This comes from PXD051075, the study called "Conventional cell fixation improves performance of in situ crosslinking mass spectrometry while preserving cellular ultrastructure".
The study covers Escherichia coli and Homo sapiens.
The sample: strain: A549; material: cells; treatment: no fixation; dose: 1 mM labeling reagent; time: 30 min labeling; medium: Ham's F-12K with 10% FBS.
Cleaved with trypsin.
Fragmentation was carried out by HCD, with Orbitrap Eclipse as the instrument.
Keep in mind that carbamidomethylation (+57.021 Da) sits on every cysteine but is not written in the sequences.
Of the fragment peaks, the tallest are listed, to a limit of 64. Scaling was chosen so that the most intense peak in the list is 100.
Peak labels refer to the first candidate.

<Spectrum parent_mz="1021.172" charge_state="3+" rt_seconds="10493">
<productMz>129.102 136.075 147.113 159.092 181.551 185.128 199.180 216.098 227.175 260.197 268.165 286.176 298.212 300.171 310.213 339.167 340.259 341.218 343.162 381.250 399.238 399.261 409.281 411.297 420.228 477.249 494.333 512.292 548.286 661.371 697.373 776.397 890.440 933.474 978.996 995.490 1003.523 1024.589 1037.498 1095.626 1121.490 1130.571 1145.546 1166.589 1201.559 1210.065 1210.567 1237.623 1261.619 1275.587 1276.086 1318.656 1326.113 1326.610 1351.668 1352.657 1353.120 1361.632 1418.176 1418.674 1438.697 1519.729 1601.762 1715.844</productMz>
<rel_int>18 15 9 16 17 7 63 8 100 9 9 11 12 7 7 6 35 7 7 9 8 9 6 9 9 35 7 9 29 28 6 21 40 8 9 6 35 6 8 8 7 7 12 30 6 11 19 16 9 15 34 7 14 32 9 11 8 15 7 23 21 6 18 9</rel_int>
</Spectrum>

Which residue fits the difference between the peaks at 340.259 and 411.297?
Here the gap is 71.038, a match for alanine (A) with its residue mass of 71.037.

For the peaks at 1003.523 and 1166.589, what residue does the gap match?
The gap amounts to 163.066; the matching residue is tyrosine (Y) at residue mass 163.063.

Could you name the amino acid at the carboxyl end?
Lysine, written K.

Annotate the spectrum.
147.113: y1
260.197: y2
420.228: y3
477.249: y4
548.286: y5
661.371: y6
776.397: y7
890.440: y8
1003.523: y9
1166.589: y10
1237.623: y11
1351.668: y12
1438.697: y13
1601.762: y14
978.996: y18^2+
1145.546: y21^2+
1210.065: y22^2+
1275.587: y23^2+
1326.113: y24^2+
1361.632: y25^2+
1418.176: y26^2+
227.175: b2
340.259: b3
411.297: b4
129.102: y1-H2O
1353.120: y25-NH3^2+
494.333: b5-H2O
1201.559: b12-H2O
199.180: a2
185.128: internal LA
268.165: internal LAT-H2O
286.176: internal LAT
298.212: internal LLA
343.162: internal LND
399.261: internal LLAT
136.075: imm(Y)
1210.567: y22^2+ isotope
1276.086: y23^2+ isotope
1326.610: y24^2+ isotope
1418.674: y26^2+ isotope

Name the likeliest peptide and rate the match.
LLLATMESMN[Deamidated]GGKLYSNAYLNDLAGCIK
Conf.: 0.95

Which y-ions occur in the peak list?
y1, y2, y3, y4, y5, y6, y7, y8, y9, y10, y11, y12, y13, y14, y18, y21, y22, y23, y24, y25 and y26.

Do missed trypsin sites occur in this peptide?
Cleavage did not occur after K13; the total is 1.